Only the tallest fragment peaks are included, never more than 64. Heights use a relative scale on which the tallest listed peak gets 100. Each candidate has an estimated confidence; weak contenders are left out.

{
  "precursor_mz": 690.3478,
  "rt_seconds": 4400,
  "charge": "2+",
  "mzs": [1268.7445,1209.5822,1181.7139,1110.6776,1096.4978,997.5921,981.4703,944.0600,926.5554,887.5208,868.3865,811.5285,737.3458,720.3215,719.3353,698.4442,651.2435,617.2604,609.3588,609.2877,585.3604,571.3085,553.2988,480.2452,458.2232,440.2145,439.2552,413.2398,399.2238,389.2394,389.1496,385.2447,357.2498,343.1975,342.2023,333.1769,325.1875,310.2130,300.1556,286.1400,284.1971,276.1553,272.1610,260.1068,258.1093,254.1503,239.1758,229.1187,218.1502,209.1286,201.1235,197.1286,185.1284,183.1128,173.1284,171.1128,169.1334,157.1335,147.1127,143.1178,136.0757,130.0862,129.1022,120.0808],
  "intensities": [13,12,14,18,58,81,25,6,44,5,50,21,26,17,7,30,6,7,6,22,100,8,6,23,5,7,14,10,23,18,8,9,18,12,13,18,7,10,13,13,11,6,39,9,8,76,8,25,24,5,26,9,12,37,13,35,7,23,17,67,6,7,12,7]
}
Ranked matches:
* GLIDLMQEFDAK [secure, 99%]
Molecular formula: C61H98N14O20S; Calculated mass: 1378.6803 Da; Mass error: +0.6 ppm; Matched intensity: 39%; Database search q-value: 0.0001; From protein: Pur operon repressor (purR, A0A857DEY4); Position in protein: 212-223; Precursor neutral mass: 1378.681 Da; Stretches of unproven order: G1-L2
Ions assigned: 143.1178 = a2, 1096.4978 = y9, 868.3865 = y7, 171.1128 = b2, 201.1235 = y2-NH3, 737.3458 = y6, 981.4703 = y8, 218.1502 = y2, 480.2452 = y4, 399.2238 = b4, 609.2877 = y5, 333.1769 = y3, 720.3215 = y6-NH3, 147.1127 = y1, 342.2023 = internal LID, 1209.5822 = y10, 129.1022 = y1-H2O, 284.1971 = b3, 389.1496 = internal MQE, 120.0808 = imm F, 719.3353 = y6-H2O, 130.0862 = y1-NH3

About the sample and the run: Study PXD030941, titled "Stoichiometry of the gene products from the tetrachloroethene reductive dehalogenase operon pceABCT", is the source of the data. Derived from Dehalobacter restrictus. Proteolysis: trypsin. MS/MS on Orbitrap Exploris 480, fragmentation by HCD.